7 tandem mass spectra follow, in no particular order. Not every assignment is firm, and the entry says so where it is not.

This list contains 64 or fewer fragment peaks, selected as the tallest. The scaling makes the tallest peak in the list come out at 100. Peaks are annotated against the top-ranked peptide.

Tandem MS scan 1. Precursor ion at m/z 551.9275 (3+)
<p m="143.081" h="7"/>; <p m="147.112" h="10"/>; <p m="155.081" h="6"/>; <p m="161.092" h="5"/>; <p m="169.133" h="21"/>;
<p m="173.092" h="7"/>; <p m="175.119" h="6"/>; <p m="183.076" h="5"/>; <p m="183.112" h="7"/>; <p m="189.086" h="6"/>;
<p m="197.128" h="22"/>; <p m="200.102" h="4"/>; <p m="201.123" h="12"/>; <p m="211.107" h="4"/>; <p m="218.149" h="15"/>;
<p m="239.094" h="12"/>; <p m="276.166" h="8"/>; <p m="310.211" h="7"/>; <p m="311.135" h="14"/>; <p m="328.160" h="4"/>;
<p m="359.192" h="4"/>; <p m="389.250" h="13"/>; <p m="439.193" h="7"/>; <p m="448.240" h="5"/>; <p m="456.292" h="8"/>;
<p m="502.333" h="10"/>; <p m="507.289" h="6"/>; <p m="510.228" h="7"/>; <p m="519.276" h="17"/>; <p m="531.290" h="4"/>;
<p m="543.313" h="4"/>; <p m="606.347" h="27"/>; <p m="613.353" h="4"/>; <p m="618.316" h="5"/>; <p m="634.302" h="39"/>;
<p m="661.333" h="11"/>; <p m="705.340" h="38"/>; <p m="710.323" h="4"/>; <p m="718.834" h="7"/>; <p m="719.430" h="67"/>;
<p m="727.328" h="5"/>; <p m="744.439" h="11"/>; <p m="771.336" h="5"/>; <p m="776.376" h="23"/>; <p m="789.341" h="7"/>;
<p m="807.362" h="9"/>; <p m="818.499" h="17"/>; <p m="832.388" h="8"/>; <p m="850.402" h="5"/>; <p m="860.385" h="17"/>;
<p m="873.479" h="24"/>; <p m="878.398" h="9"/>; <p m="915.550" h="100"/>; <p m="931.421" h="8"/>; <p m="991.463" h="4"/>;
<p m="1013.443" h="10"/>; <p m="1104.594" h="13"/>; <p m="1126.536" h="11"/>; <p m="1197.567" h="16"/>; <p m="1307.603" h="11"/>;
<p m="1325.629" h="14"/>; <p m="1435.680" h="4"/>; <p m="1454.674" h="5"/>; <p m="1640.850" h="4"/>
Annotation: none made
Interpretation: unassigned
Precursor neutral mass: 1652.761 Da

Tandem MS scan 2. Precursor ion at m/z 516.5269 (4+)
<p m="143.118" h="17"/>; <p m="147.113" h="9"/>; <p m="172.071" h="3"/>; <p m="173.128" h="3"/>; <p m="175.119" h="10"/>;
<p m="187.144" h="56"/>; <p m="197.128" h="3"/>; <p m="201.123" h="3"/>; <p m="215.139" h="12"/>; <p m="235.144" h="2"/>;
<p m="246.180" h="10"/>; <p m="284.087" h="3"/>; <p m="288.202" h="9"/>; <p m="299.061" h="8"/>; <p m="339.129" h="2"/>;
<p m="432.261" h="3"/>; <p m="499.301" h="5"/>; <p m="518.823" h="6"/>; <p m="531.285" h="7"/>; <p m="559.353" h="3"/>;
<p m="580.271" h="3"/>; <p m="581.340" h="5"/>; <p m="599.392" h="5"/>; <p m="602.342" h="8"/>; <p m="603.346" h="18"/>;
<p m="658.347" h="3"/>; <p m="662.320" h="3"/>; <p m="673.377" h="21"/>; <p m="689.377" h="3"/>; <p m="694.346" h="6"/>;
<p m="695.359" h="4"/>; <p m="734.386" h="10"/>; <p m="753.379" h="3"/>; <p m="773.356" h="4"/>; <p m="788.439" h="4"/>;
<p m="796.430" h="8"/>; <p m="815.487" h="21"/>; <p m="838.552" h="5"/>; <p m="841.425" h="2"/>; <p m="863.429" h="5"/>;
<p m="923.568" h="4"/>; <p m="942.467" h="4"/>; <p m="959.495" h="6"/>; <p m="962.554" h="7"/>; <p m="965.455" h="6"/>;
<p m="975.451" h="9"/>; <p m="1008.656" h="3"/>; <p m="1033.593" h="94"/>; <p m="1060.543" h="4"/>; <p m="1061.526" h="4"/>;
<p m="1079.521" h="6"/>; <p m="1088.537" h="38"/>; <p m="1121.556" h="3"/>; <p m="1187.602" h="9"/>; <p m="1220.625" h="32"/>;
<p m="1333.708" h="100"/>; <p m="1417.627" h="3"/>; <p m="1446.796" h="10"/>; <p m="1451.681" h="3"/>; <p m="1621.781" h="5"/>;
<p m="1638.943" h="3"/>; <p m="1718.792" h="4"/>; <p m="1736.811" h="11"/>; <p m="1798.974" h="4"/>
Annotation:
175.119,y1 +R
288.202,y2 +L
599.392,y5 +PLT
838.552,y7 +PK[+14.0157]
1008.656,y9 +GL
1638.943,y14
1798.974,y15 +C[+57.0215]
Interpretation: YTC[+57.0215]HVQHEGLPK[+14.0157]PLTLR [0.40]
Precursor neutral mass: 2062.078 Da

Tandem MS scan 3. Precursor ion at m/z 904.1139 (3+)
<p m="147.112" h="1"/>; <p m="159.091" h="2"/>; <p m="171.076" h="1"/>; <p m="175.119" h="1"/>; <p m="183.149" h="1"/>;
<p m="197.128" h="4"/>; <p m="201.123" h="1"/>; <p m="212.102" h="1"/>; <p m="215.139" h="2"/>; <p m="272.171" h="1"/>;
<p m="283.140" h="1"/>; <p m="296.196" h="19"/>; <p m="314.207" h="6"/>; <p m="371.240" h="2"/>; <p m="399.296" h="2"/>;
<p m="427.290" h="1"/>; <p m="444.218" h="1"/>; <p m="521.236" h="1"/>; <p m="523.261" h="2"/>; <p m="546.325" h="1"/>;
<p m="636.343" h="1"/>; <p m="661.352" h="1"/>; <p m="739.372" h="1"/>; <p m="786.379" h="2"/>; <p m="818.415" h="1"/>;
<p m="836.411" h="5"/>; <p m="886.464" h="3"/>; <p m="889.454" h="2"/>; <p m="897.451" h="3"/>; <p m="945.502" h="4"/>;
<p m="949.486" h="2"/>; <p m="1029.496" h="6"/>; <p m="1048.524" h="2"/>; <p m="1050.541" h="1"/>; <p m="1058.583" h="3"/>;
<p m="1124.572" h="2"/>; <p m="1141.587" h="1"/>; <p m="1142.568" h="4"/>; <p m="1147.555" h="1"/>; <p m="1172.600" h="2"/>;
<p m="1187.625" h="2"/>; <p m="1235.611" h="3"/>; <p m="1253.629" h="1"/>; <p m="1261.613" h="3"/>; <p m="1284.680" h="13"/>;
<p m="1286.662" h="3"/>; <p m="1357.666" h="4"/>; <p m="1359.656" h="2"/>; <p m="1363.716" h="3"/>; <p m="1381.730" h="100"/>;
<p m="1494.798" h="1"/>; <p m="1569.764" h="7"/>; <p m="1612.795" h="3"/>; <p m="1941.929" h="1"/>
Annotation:
175.119,y1 +R
272.171,y2 +P
371.240,y3 +V
886.464,y8
1261.613,y11 +PDY
1569.764,y15
523.261,b5
636.343,b6 +L
897.451,b8 +FN
1141.587,b10 +ML
1029.496,y19-17(2+)
1142.568,y21-17(2+)
1124.572,b10-17
Interpretation: GTNHLLFNMLPGGPPDYN[+0.9840]TALDVPR [0.70] or GTNHLLFN[+0.9840]MLPGGPPDYNTALDVPR [0.10]
The doubt is over which residue is modified.
Precursor neutral mass: 2709.320 Da

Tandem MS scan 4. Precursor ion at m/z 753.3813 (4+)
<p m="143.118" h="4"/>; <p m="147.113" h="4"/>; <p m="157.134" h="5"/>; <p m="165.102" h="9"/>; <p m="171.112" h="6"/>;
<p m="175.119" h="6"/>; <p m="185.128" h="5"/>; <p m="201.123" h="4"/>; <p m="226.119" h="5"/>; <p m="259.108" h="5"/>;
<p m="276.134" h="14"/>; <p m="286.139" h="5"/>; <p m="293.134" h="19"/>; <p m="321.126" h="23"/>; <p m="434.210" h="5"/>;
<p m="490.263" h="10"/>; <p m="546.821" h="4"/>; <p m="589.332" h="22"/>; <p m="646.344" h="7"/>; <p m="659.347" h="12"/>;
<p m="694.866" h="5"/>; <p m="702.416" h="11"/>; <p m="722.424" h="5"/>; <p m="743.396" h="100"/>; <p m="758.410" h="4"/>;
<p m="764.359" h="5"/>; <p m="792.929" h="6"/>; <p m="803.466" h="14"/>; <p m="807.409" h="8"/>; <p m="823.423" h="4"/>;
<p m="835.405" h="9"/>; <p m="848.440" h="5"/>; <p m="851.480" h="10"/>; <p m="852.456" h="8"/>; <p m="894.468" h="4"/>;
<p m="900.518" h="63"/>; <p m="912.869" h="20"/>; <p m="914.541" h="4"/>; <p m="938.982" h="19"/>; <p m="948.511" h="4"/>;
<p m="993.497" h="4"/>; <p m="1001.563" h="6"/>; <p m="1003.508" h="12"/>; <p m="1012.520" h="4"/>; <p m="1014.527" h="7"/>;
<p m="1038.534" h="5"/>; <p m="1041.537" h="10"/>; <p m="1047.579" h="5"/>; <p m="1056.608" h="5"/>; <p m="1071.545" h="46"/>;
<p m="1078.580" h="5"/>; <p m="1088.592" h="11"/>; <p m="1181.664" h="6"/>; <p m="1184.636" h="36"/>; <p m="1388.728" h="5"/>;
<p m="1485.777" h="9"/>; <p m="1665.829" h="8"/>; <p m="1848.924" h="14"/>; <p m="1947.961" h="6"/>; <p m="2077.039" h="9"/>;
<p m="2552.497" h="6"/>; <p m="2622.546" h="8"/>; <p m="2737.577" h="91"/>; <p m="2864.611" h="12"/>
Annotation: none made
Interpretation: no confident match
Precursor neutral mass: 3009.496 Da

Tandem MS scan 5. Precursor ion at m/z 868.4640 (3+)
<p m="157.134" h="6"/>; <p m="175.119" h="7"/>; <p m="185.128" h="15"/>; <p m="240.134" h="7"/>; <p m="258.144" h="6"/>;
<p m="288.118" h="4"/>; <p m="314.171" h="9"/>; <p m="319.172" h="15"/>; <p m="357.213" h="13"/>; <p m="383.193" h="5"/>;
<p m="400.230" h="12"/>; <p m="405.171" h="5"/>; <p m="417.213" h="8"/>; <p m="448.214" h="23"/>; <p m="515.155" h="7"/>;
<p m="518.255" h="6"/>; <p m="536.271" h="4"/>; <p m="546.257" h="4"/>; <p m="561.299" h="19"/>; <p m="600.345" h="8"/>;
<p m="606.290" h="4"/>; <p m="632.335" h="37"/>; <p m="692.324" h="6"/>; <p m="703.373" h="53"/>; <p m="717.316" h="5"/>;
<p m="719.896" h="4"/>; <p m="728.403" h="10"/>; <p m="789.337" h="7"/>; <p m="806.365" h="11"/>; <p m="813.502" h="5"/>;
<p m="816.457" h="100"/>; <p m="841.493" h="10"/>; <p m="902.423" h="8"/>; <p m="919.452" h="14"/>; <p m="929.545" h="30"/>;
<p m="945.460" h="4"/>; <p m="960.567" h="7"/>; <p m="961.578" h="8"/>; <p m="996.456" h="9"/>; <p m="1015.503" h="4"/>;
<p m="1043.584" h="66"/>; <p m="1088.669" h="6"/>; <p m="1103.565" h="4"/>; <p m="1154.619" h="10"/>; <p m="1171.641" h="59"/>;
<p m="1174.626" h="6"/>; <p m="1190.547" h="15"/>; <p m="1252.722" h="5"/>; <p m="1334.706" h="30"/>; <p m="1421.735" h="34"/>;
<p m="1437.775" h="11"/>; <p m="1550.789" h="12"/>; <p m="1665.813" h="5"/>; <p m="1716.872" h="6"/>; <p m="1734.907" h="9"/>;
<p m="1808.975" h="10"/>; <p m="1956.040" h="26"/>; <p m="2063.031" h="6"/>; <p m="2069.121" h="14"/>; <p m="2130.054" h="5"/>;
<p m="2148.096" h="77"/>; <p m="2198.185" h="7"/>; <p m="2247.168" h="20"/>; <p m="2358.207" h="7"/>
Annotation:
175.119,y1 +R
400.230,y3 +PQ
600.345,y5 +SI
728.403,y6 +Q
841.493,y7 +L
2148.096,y18
2247.168,y19 +V
258.144,b3 +ASV
357.213,b4 +V
240.134,b3-18
Interpretation: ASVVVPE[+14.0157]EK[+14.0157]MSDVYSILQSIPQR [0.10] or ASVVVPEE[+14.0157]K[+14.0157]MSDVYSILQSIPQR [0.10] or ASVVVPEEK[+14.0157]MSD[+14.0157]VYSILQSIPQR [0.10]
The doubt is over which residue is modified.
Precursor neutral mass: 2602.370 Da

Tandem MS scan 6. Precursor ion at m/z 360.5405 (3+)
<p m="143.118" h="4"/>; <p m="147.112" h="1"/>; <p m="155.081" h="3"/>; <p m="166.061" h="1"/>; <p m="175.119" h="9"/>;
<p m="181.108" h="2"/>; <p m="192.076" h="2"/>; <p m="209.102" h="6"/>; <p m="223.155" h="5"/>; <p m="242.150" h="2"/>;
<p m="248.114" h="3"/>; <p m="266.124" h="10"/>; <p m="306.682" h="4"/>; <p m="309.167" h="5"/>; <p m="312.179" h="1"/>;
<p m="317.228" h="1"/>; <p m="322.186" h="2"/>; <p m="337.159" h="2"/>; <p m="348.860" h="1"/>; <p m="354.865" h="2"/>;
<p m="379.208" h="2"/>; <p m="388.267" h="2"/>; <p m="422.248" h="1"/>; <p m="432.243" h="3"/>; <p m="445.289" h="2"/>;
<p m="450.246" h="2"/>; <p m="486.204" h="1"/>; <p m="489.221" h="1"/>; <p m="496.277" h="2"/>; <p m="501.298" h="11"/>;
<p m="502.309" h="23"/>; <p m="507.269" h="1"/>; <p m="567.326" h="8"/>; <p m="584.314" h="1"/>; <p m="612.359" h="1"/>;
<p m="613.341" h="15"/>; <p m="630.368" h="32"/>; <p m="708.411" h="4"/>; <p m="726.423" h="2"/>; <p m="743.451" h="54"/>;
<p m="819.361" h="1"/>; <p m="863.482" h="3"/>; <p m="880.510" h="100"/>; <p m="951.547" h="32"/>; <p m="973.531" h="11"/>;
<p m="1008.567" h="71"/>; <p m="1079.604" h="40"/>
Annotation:
175.119,y1 +R
317.228,y2 +K[+14.0157]
388.267,y3 +A
445.289,y4 +G
502.309,y5 +G
630.368,y6 +Q
743.451,y7 +L
880.510,y8 +H
951.547,y9 +A
1008.567,y10 +G
337.159,b4
450.246,b5 +L
613.341,y6-17
726.423,y7-17
863.482,y8-17
496.277,y10-17(2+)
309.167,a4
422.248,a5
354.865,parent-17(3+)
1079.604,parent
181.108,int. AH-28
209.102,int. AH
242.150,int. LQ
266.124,int. GAH
322.186,int. AHL
379.208,int. HLQ
Interpretation: AGAHLQGGAK[+14.0157]R [0.90]
Molecular formula: C45H78N18O13 | Calculated mass: 1078.5996 Da | Explained intensity: 86% | Backbone bonds with an ion: 10 of 10 | Precursor neutral mass: 1078.600 Da

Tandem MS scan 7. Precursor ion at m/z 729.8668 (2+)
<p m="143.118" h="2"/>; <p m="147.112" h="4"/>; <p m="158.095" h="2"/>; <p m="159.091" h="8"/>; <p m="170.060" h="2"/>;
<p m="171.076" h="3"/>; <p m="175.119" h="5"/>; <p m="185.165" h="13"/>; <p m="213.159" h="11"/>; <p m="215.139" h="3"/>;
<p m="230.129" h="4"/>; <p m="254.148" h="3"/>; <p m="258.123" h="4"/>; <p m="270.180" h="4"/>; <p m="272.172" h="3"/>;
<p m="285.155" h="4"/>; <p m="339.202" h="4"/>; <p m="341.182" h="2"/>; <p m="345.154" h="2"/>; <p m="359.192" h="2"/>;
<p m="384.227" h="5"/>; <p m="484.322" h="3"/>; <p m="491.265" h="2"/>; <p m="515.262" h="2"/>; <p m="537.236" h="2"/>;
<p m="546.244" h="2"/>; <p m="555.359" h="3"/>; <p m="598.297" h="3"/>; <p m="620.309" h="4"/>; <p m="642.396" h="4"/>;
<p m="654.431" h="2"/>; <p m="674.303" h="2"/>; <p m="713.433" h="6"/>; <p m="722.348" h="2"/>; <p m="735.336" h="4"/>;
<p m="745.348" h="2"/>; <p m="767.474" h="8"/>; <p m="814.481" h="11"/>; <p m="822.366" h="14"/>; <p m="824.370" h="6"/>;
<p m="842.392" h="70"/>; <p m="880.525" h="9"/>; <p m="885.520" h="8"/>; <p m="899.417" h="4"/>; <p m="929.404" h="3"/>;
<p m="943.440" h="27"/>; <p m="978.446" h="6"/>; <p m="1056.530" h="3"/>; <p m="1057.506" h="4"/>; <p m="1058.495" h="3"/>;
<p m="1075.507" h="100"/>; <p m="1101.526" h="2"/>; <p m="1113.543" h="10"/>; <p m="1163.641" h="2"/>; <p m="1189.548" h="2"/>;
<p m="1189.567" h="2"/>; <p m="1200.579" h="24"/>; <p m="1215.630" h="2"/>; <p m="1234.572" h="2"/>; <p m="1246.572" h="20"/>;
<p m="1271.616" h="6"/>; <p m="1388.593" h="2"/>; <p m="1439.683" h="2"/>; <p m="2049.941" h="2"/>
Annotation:
147.112,y1 +K
491.265,y4 +MNV
620.309,y5 +E
735.336,y6 +D
822.366,y7 +S
978.446,y8 +K[+27.9949]
1075.507,y9 +P
1189.548,y10 +N
1246.572,y11 +G
213.159,b2 +VL
270.180,b3 +G
384.227,b4 +N
1057.506,y9-18
185.165,a2
254.148,int. PK[+27.9949]
285.155,int. LGN
341.182,int. PK[+27.9949]S
Interpretation: VLGNPK[+27.9949]SDEMNVK [0.90]
Molecular formula: C61H103N17O22S | Calculated mass: 1457.7184 Da | Explained intensity: 42% | Backbone bonds with an ion: 9 of 12 | Precursor neutral mass: 1457.719 Da

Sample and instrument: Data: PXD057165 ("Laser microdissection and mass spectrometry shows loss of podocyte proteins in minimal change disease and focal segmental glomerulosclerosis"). Sample species: Homo sapiens. Experimental condition: material: kidney glomeruli (laser-microdissected, FFPE biopsy); clinical group: membranous nephropathy. Digestion was done with trypsin. Recorded on Q Exactive.